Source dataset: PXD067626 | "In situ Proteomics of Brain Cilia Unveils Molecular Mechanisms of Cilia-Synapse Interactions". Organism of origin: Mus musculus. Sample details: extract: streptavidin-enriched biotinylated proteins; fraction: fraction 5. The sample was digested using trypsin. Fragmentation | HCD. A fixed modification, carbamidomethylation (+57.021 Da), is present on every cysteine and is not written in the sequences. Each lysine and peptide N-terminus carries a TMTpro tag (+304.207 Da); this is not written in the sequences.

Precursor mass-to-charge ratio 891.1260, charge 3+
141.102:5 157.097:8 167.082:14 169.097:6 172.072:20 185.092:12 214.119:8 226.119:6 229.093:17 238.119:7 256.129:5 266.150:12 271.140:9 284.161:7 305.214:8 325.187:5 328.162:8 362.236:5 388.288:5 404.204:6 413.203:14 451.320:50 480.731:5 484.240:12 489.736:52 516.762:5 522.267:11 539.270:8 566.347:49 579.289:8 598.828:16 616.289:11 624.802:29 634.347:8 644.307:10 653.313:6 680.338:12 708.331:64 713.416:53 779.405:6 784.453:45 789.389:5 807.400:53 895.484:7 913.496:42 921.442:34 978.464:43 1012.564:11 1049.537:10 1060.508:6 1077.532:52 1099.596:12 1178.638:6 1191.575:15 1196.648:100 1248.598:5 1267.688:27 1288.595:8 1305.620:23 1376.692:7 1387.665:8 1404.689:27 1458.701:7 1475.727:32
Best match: GCGEVNGVNGGVAPSVEAFDK
Conf.: 99%
Calculated monoisotopic mass: 2670.3569 Da
Bond coverage: 20 of 20
Source protein: Adenylyl cyclase-associated protein 2 (Cap2, Q9CYT6)
Residues: 31-51
Organism: Mus musculus
Observed mass: 2670.356 Da
Stretches of unproven order: none
Assignments:
141.102 5 internal AP-CO
157.097 8 internal GV
167.082 14 internal PS-H2O
169.097 6 internal AP
172.072 20 internal NG
185.092 12 internal PS
214.119 8 internal VN
226.119 6 n/a
229.093 17 internal NGG
238.119 7 internal APS-H2O
256.129 5 internal APS
266.150 12 internal PSV-H2O
271.140 9 internal VNG
284.161 7 internal PSV
305.214 8 cleaved tag
325.187 5 internal GVAP
328.162 8 internal GVNG
362.236 5 b1+
388.288 5 n/a
404.204 6 n/a
413.203 14 internal PSVE
451.320 50 y1+
480.731 5 n/a
484.240 12 internal PSVEA
489.736 52 n/a
516.762 5 n/a
522.267 11 b2+
539.270 8 n/a
566.347 49 y2+
579.289 8 b3+
598.828 16 y8++
616.289 11 n/a
624.802 29 n/a
634.347 8 y9++
644.307 10 n/a
653.313 6 n/a
680.338 12 a4+
708.331 64 b4+
713.416 53 y3+
779.405 6 a5+
784.453 45 y4+
789.389 5 b5-H2O+
807.400 53 b5+
895.484 7 y5-H2O+
913.496 42 y5+
921.442 34 b6+
978.464 43 b7+
1012.564 11 y6+
1049.537 10 a8+
1060.508 6 b8-NH3+
1077.532 52 b8+
1099.596 12 y7+
1178.638 6 y8-H2O+
1191.575 15 b9+
1196.648 100 y8+
1248.598 5 b10+
1267.688 27 y9+
1288.595 8 b11-NH3+
1305.620 23 b11+
1376.692 7 a12+
1387.665 8 b12-NH3+
1404.689 27 b12+
1458.701 7 b13-NH3+
1475.727 32 b13+